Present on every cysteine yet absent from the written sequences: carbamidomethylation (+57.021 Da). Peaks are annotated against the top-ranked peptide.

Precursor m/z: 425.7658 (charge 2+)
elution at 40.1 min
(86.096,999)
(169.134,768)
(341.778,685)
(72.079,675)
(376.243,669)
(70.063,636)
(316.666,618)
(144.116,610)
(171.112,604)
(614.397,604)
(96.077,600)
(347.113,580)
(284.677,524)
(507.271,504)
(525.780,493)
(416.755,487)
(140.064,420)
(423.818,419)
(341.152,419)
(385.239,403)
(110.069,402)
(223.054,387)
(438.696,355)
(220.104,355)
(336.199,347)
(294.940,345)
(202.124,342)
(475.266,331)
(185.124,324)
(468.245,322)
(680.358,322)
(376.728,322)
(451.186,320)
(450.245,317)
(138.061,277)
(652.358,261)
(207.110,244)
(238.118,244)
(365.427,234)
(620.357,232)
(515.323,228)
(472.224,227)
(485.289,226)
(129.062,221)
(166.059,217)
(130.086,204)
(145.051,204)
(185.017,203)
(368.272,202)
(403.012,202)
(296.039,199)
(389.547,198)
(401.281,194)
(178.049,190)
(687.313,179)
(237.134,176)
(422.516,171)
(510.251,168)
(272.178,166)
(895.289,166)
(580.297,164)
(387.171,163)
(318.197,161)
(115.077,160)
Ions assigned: none
Possible peptides: no peptide assigned

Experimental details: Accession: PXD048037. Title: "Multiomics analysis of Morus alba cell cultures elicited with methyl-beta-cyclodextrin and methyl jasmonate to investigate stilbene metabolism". The sample derives from Morus alba. Sample conditions: material: suspension culture cells; extract: total protein, phenol extraction, tryptic digest. The proteins had been digested by trypsin. The fragmentation method was CID, and the measurements were made on 6550 iFunnel Q-TOF LC/MS.